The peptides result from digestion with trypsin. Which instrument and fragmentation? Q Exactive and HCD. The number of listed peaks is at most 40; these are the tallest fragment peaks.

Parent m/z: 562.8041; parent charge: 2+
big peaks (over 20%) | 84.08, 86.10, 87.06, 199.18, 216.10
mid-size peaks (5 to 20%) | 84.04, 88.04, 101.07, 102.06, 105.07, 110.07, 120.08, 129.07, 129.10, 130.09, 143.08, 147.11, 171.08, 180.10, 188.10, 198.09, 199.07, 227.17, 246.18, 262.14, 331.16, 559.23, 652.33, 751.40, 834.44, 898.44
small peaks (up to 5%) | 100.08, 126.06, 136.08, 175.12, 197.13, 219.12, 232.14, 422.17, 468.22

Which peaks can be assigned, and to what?
  84.04 Imm-E-H2O
  84.08 Imm-K-NH3
  86.10 Imm-L/I
  87.06 Imm-N
  102.06 Imm-E
  129.10 y(1)-H2O+
  130.09 y(1)-NH3+
  136.08 Imm-Y
  147.11 y(1)+
  199.18 a(2)+
  227.17 b(2)+
  246.18 y(2)+
  652.33 y(5)+
  751.40 y(6)+
  834.44 y(7)-CH4SO+
  898.44 y(7)+

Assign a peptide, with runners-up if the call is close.
  LLM(+15.99)VYNEVK | 99%